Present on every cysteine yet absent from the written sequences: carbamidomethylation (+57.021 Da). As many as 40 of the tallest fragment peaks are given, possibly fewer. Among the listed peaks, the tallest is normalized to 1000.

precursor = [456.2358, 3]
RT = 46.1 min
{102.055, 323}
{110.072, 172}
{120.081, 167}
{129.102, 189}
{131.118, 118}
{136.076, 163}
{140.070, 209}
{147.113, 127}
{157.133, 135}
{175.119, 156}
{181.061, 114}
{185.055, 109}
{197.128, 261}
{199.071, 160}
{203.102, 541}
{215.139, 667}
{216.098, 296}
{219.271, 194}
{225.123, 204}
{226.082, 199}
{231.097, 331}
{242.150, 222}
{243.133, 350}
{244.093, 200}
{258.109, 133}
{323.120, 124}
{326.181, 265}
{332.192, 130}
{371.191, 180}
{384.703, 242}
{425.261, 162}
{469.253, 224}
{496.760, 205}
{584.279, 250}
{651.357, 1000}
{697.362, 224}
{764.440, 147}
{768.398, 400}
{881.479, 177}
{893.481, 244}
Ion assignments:
y(1) +K 147.113
y(3) +AN 332.192
y(4) +H 469.253
y(5) +D 584.279
y(6) +L 697.362
y(7) +A 768.398
y(7)(2+) 384.703
y(8) +I 881.479
b(2) +NE 244.093
y(1)-H2O 129.102
y(9)-H2O(2+) 496.760
b(2)-H2O 226.082
a(2) 216.098
E immonium 102.055
H immonium 110.072
Candidate: NELEIALDHANK (confidence 99%)
Elemental formula: C58H95N17O21 | Theoretical neutral mass: 1365.6888 Da | Share of listed intensity explained: 35% | Backbone bonds with an ion: 8 of 11 | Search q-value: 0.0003 | Order not shown by the fragments: N1-E2, L3-E4, A10-N11

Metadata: Sample source (organism): Drosophila melanogaster. Experimental condition: material: flight muscle. Proteolysis was carried out with trypsin. Instrument: Q Exactive HF; fragmentation: HCD.